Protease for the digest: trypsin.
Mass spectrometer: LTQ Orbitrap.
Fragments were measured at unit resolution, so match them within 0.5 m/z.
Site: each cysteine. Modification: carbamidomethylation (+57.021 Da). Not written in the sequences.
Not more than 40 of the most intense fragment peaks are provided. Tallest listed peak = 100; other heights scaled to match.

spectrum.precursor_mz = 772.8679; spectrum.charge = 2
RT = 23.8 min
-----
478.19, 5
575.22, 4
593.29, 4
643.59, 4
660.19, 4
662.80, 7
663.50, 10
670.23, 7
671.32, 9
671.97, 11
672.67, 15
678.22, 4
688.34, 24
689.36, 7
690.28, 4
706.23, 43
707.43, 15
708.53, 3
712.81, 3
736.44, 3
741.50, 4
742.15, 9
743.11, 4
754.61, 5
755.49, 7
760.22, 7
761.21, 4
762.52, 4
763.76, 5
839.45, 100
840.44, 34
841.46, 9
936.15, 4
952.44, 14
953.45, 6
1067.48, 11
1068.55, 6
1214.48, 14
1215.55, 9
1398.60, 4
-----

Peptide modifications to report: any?
No, none.

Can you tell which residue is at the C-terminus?
Residue: lysine (K).

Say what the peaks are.
478.19 b(4); 575.22 b(5)-H2O; 593.29 b(5); 671.32 y(5); 671.97 y(11)^2+; 678.22 a(6); 688.34 b(6)-H2O; 706.23 b(6); 742.15 y(6); 743.11 y(6) iso1; 763.76 parent-H2O^2+; 839.45 y(7); 840.44 y(7) iso1; 952.44 y(8); 953.45 y(8) iso1; 1067.48 y(9); 1068.55 y(9) iso1; 1214.48 y(10); 1215.55 y(10) iso1; 1398.60 b(12)

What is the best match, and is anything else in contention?
  TTQFDIPADDFFK	99%

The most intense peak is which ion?
The identity of the m/z 839.45 peak is y(7): the last 7 residues (PADDFFK), charge 1+.

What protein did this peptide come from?
Aminopeptidase (LEL_05276, A0A162K8G5, Akanthomyces lecanii), residues 591 to 603.

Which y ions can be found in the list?
y5, y6, y7, y8, y9, y10 and y11.